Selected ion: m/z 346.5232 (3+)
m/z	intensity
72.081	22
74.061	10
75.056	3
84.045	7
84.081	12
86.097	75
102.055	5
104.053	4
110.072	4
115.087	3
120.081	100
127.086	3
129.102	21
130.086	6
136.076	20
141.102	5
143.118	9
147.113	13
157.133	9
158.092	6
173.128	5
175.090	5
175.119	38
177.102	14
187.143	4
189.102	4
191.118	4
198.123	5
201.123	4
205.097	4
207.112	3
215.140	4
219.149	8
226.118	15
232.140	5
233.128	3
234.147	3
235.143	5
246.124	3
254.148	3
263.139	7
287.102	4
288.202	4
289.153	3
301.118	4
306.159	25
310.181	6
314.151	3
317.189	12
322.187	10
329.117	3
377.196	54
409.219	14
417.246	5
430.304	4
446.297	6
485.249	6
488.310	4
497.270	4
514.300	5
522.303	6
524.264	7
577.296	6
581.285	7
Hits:
1. (+57.02)-GKLTGFAMR: 0.50
2. GK(+57.02)LTGFAMR: 0.20
These differ only in where the modification sits.
Measured neutral mass: 1036.548 Da
Matched peaks for the first candidate: y1 = 175.119, y2 = 306.159, y3 = 377.196, y3^2 = 189.102, y4 = 524.264, y5 = 581.285, b5 = 514.300, y1-NH3 = 158.092, b2-NH3 = 226.118, b5-NH3 = 497.270, internal GF-CO = 177.102, internal LT-CO = 187.143, internal GF = 205.097, internal LT = 215.140, immonium T = 74.061, immonium K-NH3 = 84.081, immonium L/I = 86.097, immonium M = 104.053, immonium F = 120.081

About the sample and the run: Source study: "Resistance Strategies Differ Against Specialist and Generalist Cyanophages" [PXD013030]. Sample conditions: organism: Synechococcus; treatment: cyanophage infection. Protease: trypsin. Fragmentation was carried out by HCD, with Q Exactive as the instrument.